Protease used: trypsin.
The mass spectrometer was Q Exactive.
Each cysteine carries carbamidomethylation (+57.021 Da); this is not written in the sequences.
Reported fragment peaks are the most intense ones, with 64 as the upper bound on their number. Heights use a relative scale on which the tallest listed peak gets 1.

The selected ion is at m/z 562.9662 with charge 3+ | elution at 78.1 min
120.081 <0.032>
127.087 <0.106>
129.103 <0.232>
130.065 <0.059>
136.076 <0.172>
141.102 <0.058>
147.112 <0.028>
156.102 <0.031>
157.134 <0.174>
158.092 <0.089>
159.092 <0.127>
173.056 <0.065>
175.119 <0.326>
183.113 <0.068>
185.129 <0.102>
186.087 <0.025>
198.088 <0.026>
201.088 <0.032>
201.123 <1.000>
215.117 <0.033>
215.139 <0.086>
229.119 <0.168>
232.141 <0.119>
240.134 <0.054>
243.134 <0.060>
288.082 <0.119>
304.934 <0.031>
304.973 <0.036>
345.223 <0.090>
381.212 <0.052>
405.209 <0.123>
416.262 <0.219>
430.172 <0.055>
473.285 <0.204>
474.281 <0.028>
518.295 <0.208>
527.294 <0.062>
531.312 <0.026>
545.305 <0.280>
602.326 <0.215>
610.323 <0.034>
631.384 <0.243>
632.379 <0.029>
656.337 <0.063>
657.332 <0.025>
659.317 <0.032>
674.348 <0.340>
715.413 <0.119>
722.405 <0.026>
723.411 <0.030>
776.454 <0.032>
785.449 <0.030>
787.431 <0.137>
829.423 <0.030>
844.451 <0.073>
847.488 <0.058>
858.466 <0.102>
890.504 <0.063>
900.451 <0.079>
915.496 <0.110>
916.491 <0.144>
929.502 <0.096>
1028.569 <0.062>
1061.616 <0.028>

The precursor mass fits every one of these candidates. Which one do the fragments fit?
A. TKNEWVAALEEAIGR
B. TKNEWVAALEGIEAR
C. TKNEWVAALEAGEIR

Answer: A

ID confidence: 0.99
Marked peaks: 158.09 (y1-NH3), 159.09 (Imm-W), 175.12 (y1), 215.12 (y2-NH3), 232.14 (y2), 345.22 (y3), 416.26 (y4), 430.17 (int. NEW), 527.29 (y5-H2O), 545.31 (y5), 656.34 (y6-H2O), 659.32 (b5), 674.35 (y6), 787.43 (y7), 829.42 (b7), 858.47 (y8), 900.45 (b8), 929.50 (y9), 1028.57 (y10)